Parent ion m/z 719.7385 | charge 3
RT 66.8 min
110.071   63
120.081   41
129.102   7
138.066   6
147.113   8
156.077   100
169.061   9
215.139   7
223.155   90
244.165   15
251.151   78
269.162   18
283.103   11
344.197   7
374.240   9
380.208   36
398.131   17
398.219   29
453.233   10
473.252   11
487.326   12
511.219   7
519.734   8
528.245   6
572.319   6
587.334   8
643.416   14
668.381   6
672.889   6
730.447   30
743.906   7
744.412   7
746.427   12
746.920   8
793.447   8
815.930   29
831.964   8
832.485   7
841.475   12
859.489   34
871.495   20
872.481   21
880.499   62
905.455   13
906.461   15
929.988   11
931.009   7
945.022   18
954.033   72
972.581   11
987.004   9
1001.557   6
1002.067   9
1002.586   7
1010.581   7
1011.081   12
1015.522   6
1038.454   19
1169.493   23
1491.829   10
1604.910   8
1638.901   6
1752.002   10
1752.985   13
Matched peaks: 110.071 = imm. H; 120.081 = imm. F; 138.066 = y1-H2O+; 156.077 = y1+; 215.139 = internal TL; 223.155 = a2+; 251.151 = b2+; 269.162 = y2+; 380.208 = b3-H2O+; 398.219 = b3+; 473.252 = y4+; 572.319 = y5+; 587.334 = y16+++; 743.906 = b13++; 744.412 = b13++ isotope; 793.447 = b14++; 831.964 = y15++; 871.495 = b16++; 880.499 = y16++; 945.022 = b17++; 954.033 = y17++; 1002.067 = y18-NH3++; 1010.581 = y18++; 1011.081 = y18++ isotope
ID: HIFPPNLERPTLAVVGFIH
Reliability: very high, 99%
Modifications: none | Elemental formula: C103H157N27O24 | Calculated mass: 2156.1895 Da | Precursor error: +1.9 ppm | Backbone bonds with an ion: 10 of 18 | Specificity: one end was not made by the enzyme

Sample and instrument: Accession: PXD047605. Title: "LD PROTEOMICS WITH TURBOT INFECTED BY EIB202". Species sampled: Scophthalmus maximus. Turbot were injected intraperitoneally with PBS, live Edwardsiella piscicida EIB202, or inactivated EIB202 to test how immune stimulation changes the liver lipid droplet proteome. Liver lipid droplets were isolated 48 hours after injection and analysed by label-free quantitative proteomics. Sample details: material: liver lipid droplets; time: 48 hours post-injection; treatment: PBS injection (control). Digestion was done with trypsin. How were the spectra acquired? On Q Exactive HF, using HCD.